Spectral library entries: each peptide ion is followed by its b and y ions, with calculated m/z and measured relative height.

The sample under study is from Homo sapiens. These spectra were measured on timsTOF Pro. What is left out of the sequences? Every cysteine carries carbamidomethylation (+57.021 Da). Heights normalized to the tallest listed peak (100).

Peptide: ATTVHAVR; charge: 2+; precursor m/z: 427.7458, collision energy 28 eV
[345.2245, 100%](y3) [482.2834, 85%](y4) [581.3518, 50%](y5) [783.4471, 48%](y7) [682.3995, 35%](y6)

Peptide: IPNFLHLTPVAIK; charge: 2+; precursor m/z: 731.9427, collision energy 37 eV
[628.4028, 100%](y6) [211.1441, 99%](b2) [325.1870, 53%](b3) [722.3984, 49%](b6) [741.4869, 47%](y7) [1252.7412, 47%](y11) [472.2554, 47%](b4) [585.3395, 45%](b5)
[1203.6885, 41%](b11) [1138.6982, 40%](y10) [527.3552, 37%](y5) [878.5458, 35%](y8) [936.5302, 33%](b8) [991.6299, 26%](y9)

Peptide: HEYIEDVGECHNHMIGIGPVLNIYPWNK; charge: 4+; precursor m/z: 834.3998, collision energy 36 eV
[650.8561, 100%](y11^2) [707.3511, 79%](y5) [742.2990, 74%](b12^2) [876.3487, 74%](b14^2) [961.4014, 71%](b16^2) [1144.5148, 65%](b20^2) [1017.9435, 63%](b17^2) [622.3453, 57%](y10^2)
[544.2878, 50%](y4) [934.4781, 50%](y7) [1047.5621, 50%](y8) [820.4352, 43%](y6) [1243.6833, 27%](y10) [932.8907, 25%](b15^2) [1300.7048, 19%](y11) [787.3257, 14%](b6)

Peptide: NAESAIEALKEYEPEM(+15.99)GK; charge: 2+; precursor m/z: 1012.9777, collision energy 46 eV
[577.2650, 100%](y5) [1319.6478, 98%](b12) [586.2831, 75%](b6) [1623.7935, 62%](y14) [706.3076, 61%](y6) [899.4469, 60%](b9) [715.3257, 48%](b7) [1310.6296, 20%](y11)